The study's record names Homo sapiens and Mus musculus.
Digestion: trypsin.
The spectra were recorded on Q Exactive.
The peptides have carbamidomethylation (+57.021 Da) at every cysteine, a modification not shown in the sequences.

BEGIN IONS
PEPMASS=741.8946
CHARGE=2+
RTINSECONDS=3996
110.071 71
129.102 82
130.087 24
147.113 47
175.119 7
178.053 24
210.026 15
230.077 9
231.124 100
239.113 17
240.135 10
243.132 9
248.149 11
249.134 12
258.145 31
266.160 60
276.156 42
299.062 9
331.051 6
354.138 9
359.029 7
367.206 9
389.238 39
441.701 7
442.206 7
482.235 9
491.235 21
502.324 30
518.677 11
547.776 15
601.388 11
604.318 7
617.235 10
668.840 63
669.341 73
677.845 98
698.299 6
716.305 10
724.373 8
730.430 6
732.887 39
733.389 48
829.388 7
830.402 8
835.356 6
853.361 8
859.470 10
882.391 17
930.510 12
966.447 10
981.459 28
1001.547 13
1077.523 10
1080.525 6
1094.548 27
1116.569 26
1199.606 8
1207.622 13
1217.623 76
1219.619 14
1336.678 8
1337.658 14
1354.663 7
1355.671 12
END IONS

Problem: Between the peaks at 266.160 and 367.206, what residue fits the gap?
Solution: Observed difference: 101.046. Matching residue: threonine (T). Residue mass: 101.048.

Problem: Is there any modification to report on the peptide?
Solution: None to report.

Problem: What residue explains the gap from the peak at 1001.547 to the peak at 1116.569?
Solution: Observed 115.022, residue mass 115.027, matched to aspartate (D).

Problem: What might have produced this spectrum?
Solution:
#1 KHTDAAEEVLLEK (very strong, 99%)

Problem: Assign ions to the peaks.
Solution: 110.071 (Imm-H); 129.102 (y1-H2O); 130.087 (y1-NH3); 147.113 (y1); 239.113 (internal HT); 243.132 (internal LE); 248.149 (b2-H2O); 249.134 (b2-NH3); 258.145 (y2-H2O); 266.160 (b2); 276.156 (y2); 354.138 (internal HTD); 367.206 (b3); 389.238 (y3); 441.701 (b8^2+); 442.206 (b8^2+ 13C); 482.235 (b4); 491.235 (b9^2+); 502.324 (y4); 547.776 (b10^2+); 601.388 (y5); 604.318 (b11^2+); 668.840 (b12^2+); 669.341 (y12-NH3^2+); 677.845 (y12^2+); 730.430 (y6); 732.887 (precursor-H2O^2+); 733.389 (precursor-NH3^2+); 859.470 (y7); 882.391 (b8); 930.510 (y8); 981.459 (b9); 1001.547 (y9); 1077.523 (b10-NH3); 1094.548 (b10); 1116.569 (y10); 1199.606 (y11-H2O); 1207.622 (b11); 1217.623 (y11); 1336.678 (b12); 1337.658 (y12-NH3); 1354.663 (y12)

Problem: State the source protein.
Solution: 3-hydroxyisobutyryl-CoA hydrolase, mitochondrial (HIBCH, Q6NVY1, Homo sapiens), residues 30 to 42.

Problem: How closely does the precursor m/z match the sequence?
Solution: Using the theoretical m/z of 741.8936, one obtains an error of +1.4 ppm.

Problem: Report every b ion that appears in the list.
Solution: b2, b3, b4, b8, b9, b10, b11 and b12.